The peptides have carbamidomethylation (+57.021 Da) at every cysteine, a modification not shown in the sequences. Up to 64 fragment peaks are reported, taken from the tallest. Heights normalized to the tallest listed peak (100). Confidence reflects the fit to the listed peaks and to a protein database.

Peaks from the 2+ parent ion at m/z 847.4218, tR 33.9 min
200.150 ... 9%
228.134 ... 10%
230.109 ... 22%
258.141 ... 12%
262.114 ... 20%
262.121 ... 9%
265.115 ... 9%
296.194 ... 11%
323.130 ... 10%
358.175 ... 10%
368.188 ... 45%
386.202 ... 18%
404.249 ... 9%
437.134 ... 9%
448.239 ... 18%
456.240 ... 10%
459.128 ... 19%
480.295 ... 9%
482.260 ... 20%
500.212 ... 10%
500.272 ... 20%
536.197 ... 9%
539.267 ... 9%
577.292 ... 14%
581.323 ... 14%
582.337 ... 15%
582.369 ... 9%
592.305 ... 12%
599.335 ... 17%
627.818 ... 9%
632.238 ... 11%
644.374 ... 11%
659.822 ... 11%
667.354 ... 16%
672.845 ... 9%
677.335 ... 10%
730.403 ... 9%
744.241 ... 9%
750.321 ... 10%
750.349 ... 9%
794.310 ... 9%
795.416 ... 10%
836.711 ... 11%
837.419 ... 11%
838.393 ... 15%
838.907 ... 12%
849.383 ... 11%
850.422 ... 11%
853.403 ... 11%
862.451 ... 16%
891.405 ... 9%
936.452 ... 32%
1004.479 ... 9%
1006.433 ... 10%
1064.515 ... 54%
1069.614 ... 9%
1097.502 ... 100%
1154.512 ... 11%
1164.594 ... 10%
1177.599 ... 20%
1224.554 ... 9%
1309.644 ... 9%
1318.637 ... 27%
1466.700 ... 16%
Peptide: NLSAMLQSTATQLCR, 0.99
Modifications: only the fixed ones | Elemental formula: C68H120N22O24S2 | Theoretical neutral mass: 1692.8287 Da | Mass error: +0.2 ppm | Share of listed intensity explained: 25% | Bonds covered: 7 of 14 | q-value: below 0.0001 | Species: Mus musculus | Neutral mass: 1692.829 Da
Peaks accounted for: 1064.515 y9 | 368.188 b4-H2O | 936.452 y8 | 1177.599 y10 | 386.202 b4 | 448.239 y3 | 1466.700 y13 | 838.907 precursor-NH3^2 | 500.212 b5-NH3 | 677.335 y5 | 228.134 b2

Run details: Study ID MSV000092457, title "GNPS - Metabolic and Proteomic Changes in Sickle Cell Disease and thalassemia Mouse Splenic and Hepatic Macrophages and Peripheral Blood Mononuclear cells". Source organism: Mus musculus. Sample conditions: material: spleen macrophages; health: beta-thalassemia; genotype: Hbbth3/+ (heterozygous beta1/beta2 globin deletion). Proteolysis: trypsin. The instrument in this experiment was timsTOF Pro 2.